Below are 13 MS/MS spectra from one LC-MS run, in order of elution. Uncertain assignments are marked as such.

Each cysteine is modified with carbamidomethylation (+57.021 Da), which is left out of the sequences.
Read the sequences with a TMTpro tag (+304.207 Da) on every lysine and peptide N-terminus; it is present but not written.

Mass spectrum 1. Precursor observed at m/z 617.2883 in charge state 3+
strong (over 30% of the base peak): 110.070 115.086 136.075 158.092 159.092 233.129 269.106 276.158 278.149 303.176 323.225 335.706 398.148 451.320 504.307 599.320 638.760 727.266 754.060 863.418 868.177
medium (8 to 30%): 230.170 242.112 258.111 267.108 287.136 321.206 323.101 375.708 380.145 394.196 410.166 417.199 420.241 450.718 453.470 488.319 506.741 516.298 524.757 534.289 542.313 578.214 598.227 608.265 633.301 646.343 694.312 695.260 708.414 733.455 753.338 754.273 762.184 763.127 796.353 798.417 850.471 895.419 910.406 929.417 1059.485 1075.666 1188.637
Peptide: DNCPYVYNTDQR as its M+1 isotope (prob. 80%)
Marked peaks: y2 303.18, y5 633.30, y6 796.35, y7 895.42, b1 420.24, b2 534.29, b3 694.31, y1-17 158.09, immonium Y 136.08

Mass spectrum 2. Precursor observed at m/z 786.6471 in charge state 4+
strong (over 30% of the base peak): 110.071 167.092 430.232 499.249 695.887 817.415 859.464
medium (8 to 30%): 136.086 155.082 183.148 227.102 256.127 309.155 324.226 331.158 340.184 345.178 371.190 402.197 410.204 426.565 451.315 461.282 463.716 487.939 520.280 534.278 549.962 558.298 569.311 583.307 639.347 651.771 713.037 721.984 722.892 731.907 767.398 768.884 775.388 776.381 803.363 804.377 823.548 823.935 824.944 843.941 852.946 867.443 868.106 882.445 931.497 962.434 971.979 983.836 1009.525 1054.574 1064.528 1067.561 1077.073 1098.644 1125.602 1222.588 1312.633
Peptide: REGPDAHPILAADGHPELGPDGHPGPGTA as its M+1 isotope (prob. 90%)
Marked peaks: y4 345.18, y5 402.20, y6 499.25, y11 962.43, b5 859.46, b5^2+ 430.23, b7 1067.56, b7^2+ 534.28, b9^2+ 639.35, b9^3+ 426.57, b10^2+ 695.89, b11^3+ 487.94, b13^3+ 549.96, b14^2+ 852.95, b21^3+ 817.42, b11-17^2+ 722.89, b14-18^2+ 843.94, int(GP) 155.08, int(PE) 227.10, int(PGT) 256.13, int(PGPG) 309.16, int(PIL) 324.23, int(PEL) 340.18, int(LAAD) 371.19, int(PGPGT) 410.20, int(HPIL) 461.28, immonium H 110.07

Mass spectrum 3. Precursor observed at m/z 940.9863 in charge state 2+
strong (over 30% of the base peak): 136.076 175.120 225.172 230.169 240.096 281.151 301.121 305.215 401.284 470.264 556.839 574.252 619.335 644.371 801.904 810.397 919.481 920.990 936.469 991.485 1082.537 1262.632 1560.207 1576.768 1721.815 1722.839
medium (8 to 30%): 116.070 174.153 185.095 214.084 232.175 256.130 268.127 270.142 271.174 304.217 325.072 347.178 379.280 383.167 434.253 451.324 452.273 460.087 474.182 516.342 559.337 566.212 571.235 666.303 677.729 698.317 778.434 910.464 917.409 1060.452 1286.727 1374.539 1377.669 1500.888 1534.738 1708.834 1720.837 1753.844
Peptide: GAADYQPTEQDILR (prob. 85%)
Marked peaks: y1 175.12, y3 401.28, y5 644.37, y10 1262.63, y11 1377.67, b4 619.34, b6 910.46, y2-17 271.17, y9-17 1082.54, b12-17 1576.77, int(QDIL) 470.26, int(TEQD) 474.18, int(PTEQD) 571.24, immonium Y 136.08, whole tag 305.22

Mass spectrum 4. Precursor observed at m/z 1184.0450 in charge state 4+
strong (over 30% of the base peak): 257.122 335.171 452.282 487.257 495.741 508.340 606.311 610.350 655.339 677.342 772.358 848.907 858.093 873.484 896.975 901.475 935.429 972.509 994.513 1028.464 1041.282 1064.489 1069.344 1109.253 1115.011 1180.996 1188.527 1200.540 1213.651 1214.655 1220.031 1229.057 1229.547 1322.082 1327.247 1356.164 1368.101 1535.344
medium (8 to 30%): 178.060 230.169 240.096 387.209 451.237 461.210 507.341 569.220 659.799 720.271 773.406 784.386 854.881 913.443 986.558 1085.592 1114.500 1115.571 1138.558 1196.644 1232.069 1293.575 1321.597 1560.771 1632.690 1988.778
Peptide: FTGYQAIQQQSSSETEGEGGNTADASSEEEGDRVEEDGK as its M+2 isotope (prob. 85%)
Marked peaks: y2 508.34, y14^2+ 935.43, y16^2+ 1028.46, y18^2+ 1114.50, b1 452.28, b3 610.35, b4 773.41, b5 901.48, b6 972.51, b7 1085.59, b8 1213.65, y21-17^2+ 1220.03, y18^2+ isotope 1115.01, b8 isotope 1214.66

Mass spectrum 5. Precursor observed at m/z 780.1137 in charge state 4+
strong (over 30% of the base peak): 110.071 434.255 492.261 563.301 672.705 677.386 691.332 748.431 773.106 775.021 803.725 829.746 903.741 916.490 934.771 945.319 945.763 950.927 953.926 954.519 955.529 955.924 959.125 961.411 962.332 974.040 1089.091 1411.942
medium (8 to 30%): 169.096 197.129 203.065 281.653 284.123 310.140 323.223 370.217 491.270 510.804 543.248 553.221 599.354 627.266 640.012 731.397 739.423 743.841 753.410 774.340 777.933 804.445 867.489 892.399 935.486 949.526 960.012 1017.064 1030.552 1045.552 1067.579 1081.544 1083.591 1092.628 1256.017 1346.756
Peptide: STFVQSPADACTPPDTSSASEDEGSLR as its M+1 isotope (prob. 60%)
Marked peaks: y8 892.40, y15^2+ 774.34, b4 739.42, b5 867.49, b6 954.52, b6 isotope 955.53

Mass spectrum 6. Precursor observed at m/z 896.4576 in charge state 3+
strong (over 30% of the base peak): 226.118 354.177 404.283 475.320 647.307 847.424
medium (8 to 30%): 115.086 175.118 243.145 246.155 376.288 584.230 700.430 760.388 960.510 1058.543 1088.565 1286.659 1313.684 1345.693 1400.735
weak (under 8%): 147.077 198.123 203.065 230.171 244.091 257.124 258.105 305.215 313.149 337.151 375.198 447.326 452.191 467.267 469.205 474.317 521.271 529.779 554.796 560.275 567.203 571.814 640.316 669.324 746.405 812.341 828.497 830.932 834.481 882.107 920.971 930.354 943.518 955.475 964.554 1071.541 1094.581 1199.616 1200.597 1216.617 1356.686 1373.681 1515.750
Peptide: VAPQQDDLDSPQQISISNAEAR as its M+1 isotope (prob. 99%)
Marked peaks: y1 175.12, y2 246.16, y3 375.20, y5 560.28, y6 647.31, y7 760.39, y8 847.42, y9 960.51, y10 1088.57, y11 1216.62, y12 1313.68, y14 1515.75, b1 404.28, b2 475.32, b4 700.43, b5 828.50, b6 943.52, b7 1058.54, b9 1286.66, b10 1373.68, y10-17 1071.54, y11-17 1199.62, a1 376.29, a2 447.33, a10 1345.69, int(PQ-28) 198.12, int(DS) 203.07, int(PQ) 226.12, int(QD) 244.09, int(QQ) 257.12, int(SPQ) 313.15, int(PQQ) 354.18, int(PQQD) 469.21, int(PQQDD) 584.23, whole tag 305.22

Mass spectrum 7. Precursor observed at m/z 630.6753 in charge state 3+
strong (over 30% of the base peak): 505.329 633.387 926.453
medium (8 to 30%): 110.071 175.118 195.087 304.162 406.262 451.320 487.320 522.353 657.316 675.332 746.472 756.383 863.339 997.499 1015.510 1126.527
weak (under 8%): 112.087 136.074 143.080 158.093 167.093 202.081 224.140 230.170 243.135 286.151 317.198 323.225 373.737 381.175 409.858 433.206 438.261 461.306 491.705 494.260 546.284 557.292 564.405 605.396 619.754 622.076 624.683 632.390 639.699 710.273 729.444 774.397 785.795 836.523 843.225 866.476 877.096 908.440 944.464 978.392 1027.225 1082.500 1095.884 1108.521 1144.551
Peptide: TVQIEAST[-18.0106]VEIEER (prob. 45%); TVQIEAS[-18.0106]TVEIEER (prob. 45%)
The peaks do not settle the modification site.
Marked peaks, taking the likeliest candidate: y1 175.12, y2 304.16, y3 433.21, y4 546.28, y5 675.33, y6 774.40, y8 944.46, y9 1015.51, y10 1144.55, b1 406.26, b2 505.33, b3 633.39, b4 746.47, y1-17 158.09, y2-18 286.15, y5-18 657.32, y6-18 756.38, y8-18 926.45, y9-18 997.50, y10-18 1126.53, b2-18 487.32, b4-17 729.44, a3 605.40, int(IE) 243.14, immonium R-17 112.09

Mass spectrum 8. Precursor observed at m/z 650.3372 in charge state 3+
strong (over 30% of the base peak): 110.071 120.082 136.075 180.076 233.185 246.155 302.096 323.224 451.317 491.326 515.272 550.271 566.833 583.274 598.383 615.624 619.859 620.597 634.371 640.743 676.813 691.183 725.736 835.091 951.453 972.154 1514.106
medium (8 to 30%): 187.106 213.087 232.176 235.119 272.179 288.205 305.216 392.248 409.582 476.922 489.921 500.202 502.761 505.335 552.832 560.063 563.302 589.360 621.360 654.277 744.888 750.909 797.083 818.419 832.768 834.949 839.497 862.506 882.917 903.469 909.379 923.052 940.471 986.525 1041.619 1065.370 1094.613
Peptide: SLEDSDVDADFK (prob. 99%)
Marked peaks: y1 451.32, y2 598.38, b1 392.25, b2 505.34, b3 634.37, b6 951.45, b5-18 818.42, immonium F 120.08, whole tag 305.22

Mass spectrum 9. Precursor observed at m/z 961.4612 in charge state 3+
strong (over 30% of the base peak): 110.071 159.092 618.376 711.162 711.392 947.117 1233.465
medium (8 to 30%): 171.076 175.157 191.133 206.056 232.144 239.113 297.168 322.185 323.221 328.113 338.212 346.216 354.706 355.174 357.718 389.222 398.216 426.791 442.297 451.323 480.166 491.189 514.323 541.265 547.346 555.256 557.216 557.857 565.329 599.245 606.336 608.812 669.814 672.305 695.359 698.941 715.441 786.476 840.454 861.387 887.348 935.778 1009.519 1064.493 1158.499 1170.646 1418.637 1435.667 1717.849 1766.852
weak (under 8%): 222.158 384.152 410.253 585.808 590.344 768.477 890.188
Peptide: ELAPAWEDTSPEQDN[+0.9840]RYWRGR as its M+1 isotope (prob. 25%); ELAPAWEDTSPEQ[+0.9840]DNRYWRGR as its M+1 isotope (prob. 20%); ELAPAWEDTSPEQDNRYWRGR as its M+2 isotope (prob. 5%)
The 1 Da shift has two readings: isotope or deamidation.
Marked peaks, taking the likeliest candidate: y2 232.14, b2 547.35, b3 618.38, b4 715.44, b5 786.48, b5-18 768.48, b16-17^2+ 1064.49, immonium W 159.09

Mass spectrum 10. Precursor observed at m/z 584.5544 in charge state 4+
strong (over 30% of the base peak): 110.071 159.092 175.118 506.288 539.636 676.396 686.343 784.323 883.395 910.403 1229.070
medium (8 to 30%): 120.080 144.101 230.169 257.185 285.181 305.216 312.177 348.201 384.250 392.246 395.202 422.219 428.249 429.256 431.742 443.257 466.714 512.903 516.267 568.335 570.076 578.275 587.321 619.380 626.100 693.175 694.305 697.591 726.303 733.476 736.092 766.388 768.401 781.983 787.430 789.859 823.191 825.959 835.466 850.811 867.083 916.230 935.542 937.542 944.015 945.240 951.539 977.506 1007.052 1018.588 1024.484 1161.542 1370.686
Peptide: SNLGWTPLHLACYFGHR as its M+2 isotope (prob. 99%)
Marked peaks: y1 175.12, y2 312.18, y4 516.27, y7 910.40, y11 1370.69, b1 392.25, b2 506.29, b3 619.38, b4 676.40, int(PLH) 348.20, immonium H 110.07, immonium F 120.08, immonium W 159.09, whole tag 305.22

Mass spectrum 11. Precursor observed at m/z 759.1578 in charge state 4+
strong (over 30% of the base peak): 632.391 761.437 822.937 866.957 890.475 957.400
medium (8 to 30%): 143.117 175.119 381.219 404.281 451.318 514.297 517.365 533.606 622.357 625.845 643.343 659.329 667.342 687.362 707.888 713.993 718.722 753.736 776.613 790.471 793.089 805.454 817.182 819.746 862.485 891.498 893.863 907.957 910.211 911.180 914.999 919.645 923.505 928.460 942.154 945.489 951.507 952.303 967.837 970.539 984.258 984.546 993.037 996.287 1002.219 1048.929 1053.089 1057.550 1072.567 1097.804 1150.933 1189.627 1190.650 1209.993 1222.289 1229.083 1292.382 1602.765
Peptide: VLDEELEGISPDELKDELPER (prob. 99%)
Marked peaks: y1 175.12, y4 514.30, y5 643.34, y7 1190.65, y11^2+ 822.94, y14^2+ 951.51, y16^2+ 1072.57, b1 404.28, b2 517.37, b3 632.39, b4 761.44, b5 890.48, b8 1189.63, y9-18^2+ 707.89, a5 862.49

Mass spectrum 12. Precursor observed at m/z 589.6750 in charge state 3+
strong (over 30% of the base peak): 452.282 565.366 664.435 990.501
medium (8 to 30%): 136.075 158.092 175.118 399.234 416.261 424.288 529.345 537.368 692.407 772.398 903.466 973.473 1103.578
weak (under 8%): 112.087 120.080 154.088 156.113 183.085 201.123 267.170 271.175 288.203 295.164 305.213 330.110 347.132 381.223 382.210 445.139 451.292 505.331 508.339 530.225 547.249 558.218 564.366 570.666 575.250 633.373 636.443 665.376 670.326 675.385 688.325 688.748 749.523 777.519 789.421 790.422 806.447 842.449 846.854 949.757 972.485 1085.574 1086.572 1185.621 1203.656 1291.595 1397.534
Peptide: FIVLSNN[-17.0265]YLQIR (prob. 45%); FIVLSN[-17.0265]NYLQIR (prob. 30%)
The peaks do not settle the modification site.
Marked peaks, taking the likeliest candidate: y1 175.12, y2 288.20, y3 416.26, y4 529.35, y5 692.41, y6 789.42, y7 903.47, y8 990.50, y9 1103.58, b1 452.28, b2 565.37, b3 664.44, b4 777.52, y1-17 158.09, y2-17 271.18, y3-17 399.23, y5-17 675.39, y6-17 772.40, y8-18 972.49, y8-17 973.47, y9-18 1085.57, y10-17 1185.62, a1 424.29, a2 537.37, a3 636.44, a4 749.52, int(LS) 201.12, immonium R-17 112.09, immonium F 120.08, immonium Y 136.08, whole tag 305.21

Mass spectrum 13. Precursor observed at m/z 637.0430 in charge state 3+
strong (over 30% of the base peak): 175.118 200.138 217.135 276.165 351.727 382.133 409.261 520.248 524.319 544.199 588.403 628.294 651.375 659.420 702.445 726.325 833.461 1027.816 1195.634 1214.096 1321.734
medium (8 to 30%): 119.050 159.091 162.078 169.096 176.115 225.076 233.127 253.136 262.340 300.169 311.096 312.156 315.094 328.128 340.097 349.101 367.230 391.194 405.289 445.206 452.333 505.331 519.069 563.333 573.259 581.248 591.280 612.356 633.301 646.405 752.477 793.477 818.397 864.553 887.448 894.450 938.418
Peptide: VALYLLLNLAEDTR as its M+1 isotope (prob. 99%)
Marked peaks: y1 175.12, y2 276.17, y3 391.19, y5 591.28, y7 818.40, b3 588.40, b5 864.55, y5-18 573.26

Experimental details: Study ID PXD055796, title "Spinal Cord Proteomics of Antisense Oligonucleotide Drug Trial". Sample species: Homo sapiens. Post-mortem spinal cord tissue from C9orf72 ALS patients treated with the antisense oligonucleotide BIIB078, untreated C9orf72 ALS cases and controls was profiled by global proteomics to assess target engagement and proteome changes. Samples were TMT-multiplexed in two batches, each fractionated offline by high-pH reversed-phase chromatography. Sample details: run type: fraction series; material: spinal cord tissue; extract: high-pH reversed-phase peptide fraction; fraction: 43. The peptides result from digestion with trypsin. Fragmentation was carried out by HCD, with Orbitrap Astral as the instrument.